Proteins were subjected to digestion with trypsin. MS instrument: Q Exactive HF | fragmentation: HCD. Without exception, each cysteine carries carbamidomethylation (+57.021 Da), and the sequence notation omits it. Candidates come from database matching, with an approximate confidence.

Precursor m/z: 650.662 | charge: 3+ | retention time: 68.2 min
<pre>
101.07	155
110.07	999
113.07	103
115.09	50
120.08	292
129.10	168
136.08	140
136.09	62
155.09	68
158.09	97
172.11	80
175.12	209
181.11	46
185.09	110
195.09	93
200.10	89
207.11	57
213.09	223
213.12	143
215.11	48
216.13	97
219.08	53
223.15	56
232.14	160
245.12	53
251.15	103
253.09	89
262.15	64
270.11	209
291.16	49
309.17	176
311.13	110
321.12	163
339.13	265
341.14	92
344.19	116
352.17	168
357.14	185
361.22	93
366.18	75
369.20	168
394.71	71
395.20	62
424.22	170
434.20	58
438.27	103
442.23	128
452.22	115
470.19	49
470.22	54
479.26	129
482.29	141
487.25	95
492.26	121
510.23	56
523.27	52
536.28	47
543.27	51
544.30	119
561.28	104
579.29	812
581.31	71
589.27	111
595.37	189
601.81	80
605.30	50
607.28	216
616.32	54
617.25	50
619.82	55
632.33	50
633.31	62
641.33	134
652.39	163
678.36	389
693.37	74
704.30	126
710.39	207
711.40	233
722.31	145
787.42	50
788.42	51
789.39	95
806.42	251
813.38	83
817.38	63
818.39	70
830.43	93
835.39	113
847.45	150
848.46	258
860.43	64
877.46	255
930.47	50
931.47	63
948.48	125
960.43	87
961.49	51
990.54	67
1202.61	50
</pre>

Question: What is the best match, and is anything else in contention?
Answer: SKQPDQEFLAQVSMVSR (prob. 0.99)

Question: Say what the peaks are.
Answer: 175.12 (y1); 262.15 (y2); 361.22 (y3); 492.26 (y4); 579.29 (y5); 678.36 (y6); 806.42 (y7); 877.46 (y8); 990.54 (y9); 216.13 (b2); 344.19 (b3); 813.38 (b7); 960.43 (b8); 158.09 (y1-NH3); 245.12 (y2-NH3); 172.11 (y3-H2O²⁺); 561.28 (y5-H2O); 789.39 (y7-NH3); 394.71 (y7-H2O²⁺); 395.20 (y7-NH3²⁺); 860.43 (y8-NH3); 341.14 (internal QPD); 470.19 (internal PDQE); 101.07 (Imm-Q); 120.08 (Imm-F)

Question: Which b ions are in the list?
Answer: b2, b3, b7 and b8.